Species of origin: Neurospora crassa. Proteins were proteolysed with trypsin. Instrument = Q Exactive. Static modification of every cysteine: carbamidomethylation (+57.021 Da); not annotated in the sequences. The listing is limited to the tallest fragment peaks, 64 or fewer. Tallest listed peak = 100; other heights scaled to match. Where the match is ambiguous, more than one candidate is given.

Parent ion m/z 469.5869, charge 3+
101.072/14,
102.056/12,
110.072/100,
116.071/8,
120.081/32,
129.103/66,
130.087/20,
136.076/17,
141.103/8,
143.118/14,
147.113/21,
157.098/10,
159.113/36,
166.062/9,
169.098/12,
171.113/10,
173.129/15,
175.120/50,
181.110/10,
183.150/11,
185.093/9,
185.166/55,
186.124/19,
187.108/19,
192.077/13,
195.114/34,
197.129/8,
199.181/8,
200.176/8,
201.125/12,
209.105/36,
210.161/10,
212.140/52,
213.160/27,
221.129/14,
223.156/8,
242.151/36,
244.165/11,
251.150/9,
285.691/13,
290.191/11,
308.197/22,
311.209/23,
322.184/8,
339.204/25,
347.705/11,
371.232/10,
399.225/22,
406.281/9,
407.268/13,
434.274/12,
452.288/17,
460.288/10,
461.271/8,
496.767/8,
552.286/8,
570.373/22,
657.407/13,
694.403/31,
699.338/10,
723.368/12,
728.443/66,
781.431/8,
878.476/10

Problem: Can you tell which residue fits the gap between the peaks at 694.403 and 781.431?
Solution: The gap comes to 87.028. The residue that fits is serine (S), residue mass 87.032.

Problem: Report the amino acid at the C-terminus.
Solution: It is arginine (R).

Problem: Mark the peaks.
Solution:
102.056 Imm-E
110.072 Imm-H
159.113 a2+
169.098 b2-H2O+
175.120 y1+
187.108 b2+
347.705 y6++
460.288 y4+
496.767 y10++
552.286 y11-H2O++
694.403 y6+
781.431 y7+
878.476 y8+

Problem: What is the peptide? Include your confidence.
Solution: {"VSVEGGPSPHTIAR": 0.99}

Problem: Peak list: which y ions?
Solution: y1, y4, y6, y7, y8 and y10.

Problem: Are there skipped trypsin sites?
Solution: None.

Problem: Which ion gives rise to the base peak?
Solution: Ion: Imm-H. m/z: 110.072. Corresponds to the immonium ion of histidine.